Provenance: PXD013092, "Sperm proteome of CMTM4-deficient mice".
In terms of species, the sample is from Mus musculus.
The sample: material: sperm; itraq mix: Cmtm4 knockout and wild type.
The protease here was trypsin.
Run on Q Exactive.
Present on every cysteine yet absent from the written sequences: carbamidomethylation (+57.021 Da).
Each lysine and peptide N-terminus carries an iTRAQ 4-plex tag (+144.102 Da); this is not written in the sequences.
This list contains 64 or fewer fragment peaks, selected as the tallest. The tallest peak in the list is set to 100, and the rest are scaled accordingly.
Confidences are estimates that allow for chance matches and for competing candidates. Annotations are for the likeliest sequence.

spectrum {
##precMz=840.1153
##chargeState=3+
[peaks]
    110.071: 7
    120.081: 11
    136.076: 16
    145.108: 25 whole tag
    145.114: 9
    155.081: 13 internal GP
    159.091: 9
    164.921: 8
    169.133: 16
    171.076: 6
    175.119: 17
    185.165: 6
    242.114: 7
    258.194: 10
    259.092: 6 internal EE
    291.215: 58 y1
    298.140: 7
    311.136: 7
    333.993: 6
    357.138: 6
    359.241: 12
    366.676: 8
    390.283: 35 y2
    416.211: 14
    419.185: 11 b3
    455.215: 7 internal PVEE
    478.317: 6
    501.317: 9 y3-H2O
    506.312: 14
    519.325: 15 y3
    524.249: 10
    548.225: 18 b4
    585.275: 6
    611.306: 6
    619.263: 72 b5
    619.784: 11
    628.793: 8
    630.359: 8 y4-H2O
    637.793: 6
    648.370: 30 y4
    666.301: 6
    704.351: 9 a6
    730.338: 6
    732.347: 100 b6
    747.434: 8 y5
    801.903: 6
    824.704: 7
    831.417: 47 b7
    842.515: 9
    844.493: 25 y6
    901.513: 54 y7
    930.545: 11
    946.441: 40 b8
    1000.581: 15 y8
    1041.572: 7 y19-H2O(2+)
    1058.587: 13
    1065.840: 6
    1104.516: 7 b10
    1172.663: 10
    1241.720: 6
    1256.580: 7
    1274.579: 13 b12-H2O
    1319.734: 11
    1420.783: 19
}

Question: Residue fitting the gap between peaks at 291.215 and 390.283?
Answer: Gap 99.068: valine (V), residue mass 99.068.

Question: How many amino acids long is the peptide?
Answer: Residue count: 22.

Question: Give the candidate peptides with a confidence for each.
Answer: GGCEAIVDTGTSLLVGPVEEVK (confident, 99%)